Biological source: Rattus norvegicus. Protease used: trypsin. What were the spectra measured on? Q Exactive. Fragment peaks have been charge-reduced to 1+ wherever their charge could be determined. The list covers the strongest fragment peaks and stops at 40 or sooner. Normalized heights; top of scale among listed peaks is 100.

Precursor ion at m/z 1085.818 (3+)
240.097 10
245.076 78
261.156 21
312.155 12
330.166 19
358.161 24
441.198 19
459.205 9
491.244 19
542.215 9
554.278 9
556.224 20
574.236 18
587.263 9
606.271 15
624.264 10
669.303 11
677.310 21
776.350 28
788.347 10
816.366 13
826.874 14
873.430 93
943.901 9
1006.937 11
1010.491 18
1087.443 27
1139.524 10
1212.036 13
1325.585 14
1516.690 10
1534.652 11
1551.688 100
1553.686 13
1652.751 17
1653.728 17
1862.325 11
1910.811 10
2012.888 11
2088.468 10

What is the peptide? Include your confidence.
DELTDLEQSNVTEETPEGEEHPVADTENK
Confidence: confident, 99%
Other candidates: none

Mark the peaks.
- y2, 261.156
- y4, 491.244
- y5, 606.271
- y6, 677.310
- y8, 873.430
- y9, 1010.491
- y10, 1139.524
- y12, 1325.585
- y14, 1551.688
- y14++, 776.350
- y15, 1652.751
- y15++, 826.874
- y17, 1910.811
- b2, 245.076
- b3, 358.161
- b4, 459.205
- b5, 574.236
- b7, 816.366
- y14-NH3, 1534.652
- y22-NH3++, 1212.036
- b4-H2O, 441.198
- b5-H2O, 556.224
- b6-H2O, 669.303
- a3, 330.166